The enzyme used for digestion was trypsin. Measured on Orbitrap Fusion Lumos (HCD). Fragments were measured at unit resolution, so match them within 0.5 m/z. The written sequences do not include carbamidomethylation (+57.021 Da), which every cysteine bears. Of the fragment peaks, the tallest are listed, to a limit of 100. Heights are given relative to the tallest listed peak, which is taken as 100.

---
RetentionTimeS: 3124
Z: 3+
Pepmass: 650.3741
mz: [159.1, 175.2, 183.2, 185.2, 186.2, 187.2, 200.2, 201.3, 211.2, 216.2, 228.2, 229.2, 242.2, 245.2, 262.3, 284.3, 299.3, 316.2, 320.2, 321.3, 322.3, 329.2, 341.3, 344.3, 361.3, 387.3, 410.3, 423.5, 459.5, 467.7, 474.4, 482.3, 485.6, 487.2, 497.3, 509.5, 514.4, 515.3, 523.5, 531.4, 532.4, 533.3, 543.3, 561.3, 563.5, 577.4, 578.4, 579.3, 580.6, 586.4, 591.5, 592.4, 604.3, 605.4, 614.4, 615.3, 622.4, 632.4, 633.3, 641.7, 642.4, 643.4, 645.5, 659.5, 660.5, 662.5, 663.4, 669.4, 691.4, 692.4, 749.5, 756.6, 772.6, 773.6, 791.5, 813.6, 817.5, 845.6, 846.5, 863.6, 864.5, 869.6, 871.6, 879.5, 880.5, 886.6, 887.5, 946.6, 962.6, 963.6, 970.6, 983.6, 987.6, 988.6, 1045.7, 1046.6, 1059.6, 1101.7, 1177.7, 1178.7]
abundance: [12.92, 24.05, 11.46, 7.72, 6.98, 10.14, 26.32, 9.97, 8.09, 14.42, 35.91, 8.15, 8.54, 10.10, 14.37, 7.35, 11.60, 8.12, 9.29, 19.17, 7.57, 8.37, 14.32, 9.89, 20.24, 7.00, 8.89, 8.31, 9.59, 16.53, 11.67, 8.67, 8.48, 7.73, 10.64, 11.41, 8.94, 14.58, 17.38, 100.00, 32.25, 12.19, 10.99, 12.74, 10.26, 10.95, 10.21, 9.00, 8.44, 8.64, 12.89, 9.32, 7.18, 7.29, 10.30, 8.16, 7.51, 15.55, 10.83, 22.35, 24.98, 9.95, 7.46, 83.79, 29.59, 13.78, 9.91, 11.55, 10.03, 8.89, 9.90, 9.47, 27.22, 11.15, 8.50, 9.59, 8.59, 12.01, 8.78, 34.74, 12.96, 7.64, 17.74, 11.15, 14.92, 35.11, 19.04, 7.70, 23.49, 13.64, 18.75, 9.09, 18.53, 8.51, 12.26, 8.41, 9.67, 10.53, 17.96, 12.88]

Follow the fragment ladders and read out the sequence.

Precursor record: m/z 650.3741 | charge 3+ | neutral mass 1948.100 Da.

y ions read from the C-terminal end; the starting point is water plus a proton (19.018):
y1 175.2: +156.2 = R
y2 262.3: +87.1 = S
y3 361.3: +99.0 = V
y4 474.4: +113.1 = L/I
y5 531.4: +57.0 = G
y6 659.5: +128.1 = K/Q
y7 772.6: +113.1 = L/I
y8 886.6: +114.0 = N
y9 987.6: +101.0 = T
What is left from the last y ion to MH+: 961.5 = residues not identified by this step

In the b series, reading runs from the N-terminus and begins at a proton (1.007):
b2 228.2: +227.2 = tentatively A + R, or K/Q + V, or L/I + N, order unknown
b3 341.3: +113.1 = L/I
b5 591.5: +250.2 = tentatively H + L/I, or S + Y, order unknown
b6 662.5: +71.0 = A
b7 749.5: +87.0 = S
b8 863.6: +114.1 = N
b9 962.6: +99.0 = V
b11 1177.7: +215.1 = tentatively K/Q + S, or N + T, order unknown

Putting the steps together: {227.2}L{250.2}ASNVTNL(K/Q)GLVSR. This is not a full sequence. Leu and Ile weigh the same, so both are written L.

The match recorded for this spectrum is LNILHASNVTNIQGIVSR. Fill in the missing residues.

227.2 Da is LN, whose residues add up to 227.127.
250.2 Da is LH, whose residues add up to 250.143.
Peptide mass: 1948.085 Da (calculated).

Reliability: 0.99
Assigned peaks: y5 531.4 | y6 659.5 | b2 228.2 | y8 886.6 | b8 863.6 | y6 isotope 660.5 | y7 772.6 | a2 200.2 | y6-NH3 642.4 | y1 175.2 | b9 962.6 | y3 361.3 | y8 isotope 887.5 | y9 987.6 | b11 1177.7 | y2 262.3 | b3 341.3 | b6 662.5 | b9 isotope 963.6 | b8 isotope 864.5 | b5 591.5 | b11 isotope 1178.7 | b10-H2O 1045.7 | b8-H2O 845.6 | y4 474.4 | y7 isotope 773.6 | y2-NH3 245.2 | y6-NH3 isotope 643.4 | b7 749.5 | y3-NH3 344.3 | y5-NH3 514.4 | y9 isotope 988.6 | b10-H2O isotope 1046.6 | b2-NH3 211.2 | y8-NH3 869.6 | b6-NH3 645.5